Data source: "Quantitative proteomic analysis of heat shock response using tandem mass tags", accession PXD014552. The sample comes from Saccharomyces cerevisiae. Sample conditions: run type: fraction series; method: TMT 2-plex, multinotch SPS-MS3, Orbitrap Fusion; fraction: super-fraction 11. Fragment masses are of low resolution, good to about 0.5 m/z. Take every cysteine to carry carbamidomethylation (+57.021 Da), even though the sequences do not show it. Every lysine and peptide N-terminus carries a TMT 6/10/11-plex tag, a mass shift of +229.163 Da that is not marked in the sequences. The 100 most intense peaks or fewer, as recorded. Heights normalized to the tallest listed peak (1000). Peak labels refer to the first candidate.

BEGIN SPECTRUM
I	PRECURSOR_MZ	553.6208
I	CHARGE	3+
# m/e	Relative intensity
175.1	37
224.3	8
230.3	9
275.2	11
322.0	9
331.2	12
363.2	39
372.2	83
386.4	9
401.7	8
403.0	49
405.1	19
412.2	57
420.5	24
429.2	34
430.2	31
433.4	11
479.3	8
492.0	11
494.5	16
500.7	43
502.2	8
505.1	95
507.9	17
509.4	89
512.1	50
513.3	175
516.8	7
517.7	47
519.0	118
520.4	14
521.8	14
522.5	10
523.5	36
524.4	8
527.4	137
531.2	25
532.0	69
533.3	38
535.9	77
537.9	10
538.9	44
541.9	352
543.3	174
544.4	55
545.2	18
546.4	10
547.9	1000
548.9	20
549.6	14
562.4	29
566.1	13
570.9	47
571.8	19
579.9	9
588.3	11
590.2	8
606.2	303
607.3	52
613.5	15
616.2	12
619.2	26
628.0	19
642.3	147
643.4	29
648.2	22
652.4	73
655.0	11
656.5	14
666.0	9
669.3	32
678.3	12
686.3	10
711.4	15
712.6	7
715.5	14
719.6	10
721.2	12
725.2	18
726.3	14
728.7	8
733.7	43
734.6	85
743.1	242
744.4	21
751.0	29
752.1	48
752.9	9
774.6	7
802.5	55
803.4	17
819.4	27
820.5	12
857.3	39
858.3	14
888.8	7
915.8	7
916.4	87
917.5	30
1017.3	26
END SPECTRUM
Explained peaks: 175.1 y1 +R; 519.0 y4 +NTE; 606.2 y5 +S; 372.2 y6^2+ +H; 857.3 y7 +N; 429.2 y7^2+; 1017.3 y8 +C; 509.4 y8^2+; 543.3 b3 +TVI; 642.3 b4 +V; 802.5 b5 +C; 916.4 b6 +N; 527.4 b7^2+ +H; 570.9 b8^2+ +S; 412.2 b2-H2O; 743.1 y6 or b11^2+; 547.9 p-H2O^3+; 544.4 b3 isotope; 607.3 y5 isotope; 643.4 b4 isotope; 803.4 b5 isotope; 858.3 y7 isotope; 917.5 b6 isotope
Call: TVIVCNHSNTER, probability 0.99
Theoretical neutral mass: 1657.8409 Da; Precursor error: -0.2 ppm; Backbone bonds with an ion: 7 of 11; Protein match: NGG1-interacting factor 3 (NIF3, P53081); Residues: 246-257; Protein's organism: Saccharomyces cerevisiae; Precursor neutral mass: 1657.841 Da